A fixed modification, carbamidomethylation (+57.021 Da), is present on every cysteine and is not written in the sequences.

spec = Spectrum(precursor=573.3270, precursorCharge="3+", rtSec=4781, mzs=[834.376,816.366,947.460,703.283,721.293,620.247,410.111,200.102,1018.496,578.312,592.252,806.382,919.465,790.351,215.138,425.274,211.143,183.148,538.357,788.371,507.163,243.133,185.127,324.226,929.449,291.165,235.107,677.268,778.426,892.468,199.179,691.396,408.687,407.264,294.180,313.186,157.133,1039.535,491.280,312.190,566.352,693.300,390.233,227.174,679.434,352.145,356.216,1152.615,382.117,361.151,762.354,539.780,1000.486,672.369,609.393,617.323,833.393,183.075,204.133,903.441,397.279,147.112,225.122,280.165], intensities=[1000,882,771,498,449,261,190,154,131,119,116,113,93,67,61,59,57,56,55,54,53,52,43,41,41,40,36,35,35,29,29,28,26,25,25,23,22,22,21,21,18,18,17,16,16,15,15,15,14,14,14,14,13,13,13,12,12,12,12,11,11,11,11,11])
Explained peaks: 147.112 [y1] | 204.133 [y2] | 291.165 [y3] | 390.233 [y4] | 491.280 [y5] | 578.312 [y6] | 691.396 [y7] | 778.426 [y8] | 892.468 [y9] | 1039.535 [y10] | 1152.615 [y11] | 243.133 [b2] | 356.216 [b3] | 566.352 [b5] | 679.434 [b6] | 225.122 [b2-H2O] | 215.138 [a2] | 538.357 [a5]
Proposed peptides: {"ELIPLLFNSISTVSGK": 0.90}
Theoretical neutral mass: 1716.9662 Da | Explained intensity: 9% | Cleavages seen: 13 of 15 | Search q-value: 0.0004 | Observed mass: 1716.959 Da

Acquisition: The protein sample was treated with trypsin for digestion. Tandem mass spectra were obtained on Orbitrap Fusion Lumos by means of HCD fragmentation.